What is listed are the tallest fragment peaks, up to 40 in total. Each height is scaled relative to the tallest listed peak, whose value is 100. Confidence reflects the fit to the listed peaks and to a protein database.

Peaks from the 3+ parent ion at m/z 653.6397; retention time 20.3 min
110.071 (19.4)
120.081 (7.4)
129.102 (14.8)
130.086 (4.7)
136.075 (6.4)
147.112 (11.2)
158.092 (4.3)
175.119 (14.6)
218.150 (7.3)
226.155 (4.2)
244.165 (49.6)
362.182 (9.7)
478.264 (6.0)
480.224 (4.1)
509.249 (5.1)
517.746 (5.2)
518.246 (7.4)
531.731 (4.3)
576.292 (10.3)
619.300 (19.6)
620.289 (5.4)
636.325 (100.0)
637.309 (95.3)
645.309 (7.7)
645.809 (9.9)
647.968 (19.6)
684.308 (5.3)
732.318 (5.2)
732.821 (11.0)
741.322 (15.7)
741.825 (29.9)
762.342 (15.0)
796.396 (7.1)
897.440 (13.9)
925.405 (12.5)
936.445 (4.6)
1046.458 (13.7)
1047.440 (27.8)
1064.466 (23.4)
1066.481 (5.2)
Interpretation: ESRYPEYHTGFNPYAK - secure, 99%
Mods: none
Calculated mass: 1957.8959 Da
Cleavages seen: 8 of 15
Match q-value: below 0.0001
Taxon: Akkermansia muciniphila
Peak labels:
110.071 → immonium H
120.081 → immonium F
129.102 → y1-H2O
130.086 → y1-NH3
136.075 → immonium Y
147.112 → y1
218.150 → y2
478.264 → y4
509.249 → y9-NH3²⁺
517.746 → y9²⁺
518.246 → b4-H2O
531.731 → b8²⁺
647.968 → parent-NH3³⁺
684.308 → b11²⁺
732.318 → b12-H2O²⁺
732.821 → b12-NH3²⁺
741.322 → b12²⁺
762.342 → b6
796.396 → y7
897.440 → y8
925.405 → b7

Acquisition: The sample comes from Akkermansia muciniphila ATCC BAA-835. The sample: strain: MucT (ATCC BAA-835); material: cells; medium: basal medium; treatment: vehicle control; time: 12 h. Enzyme used for proteolysis: trypsin. Peptides were fragmented with HCD and the spectra were recorded on Orbitrap Exploris 480.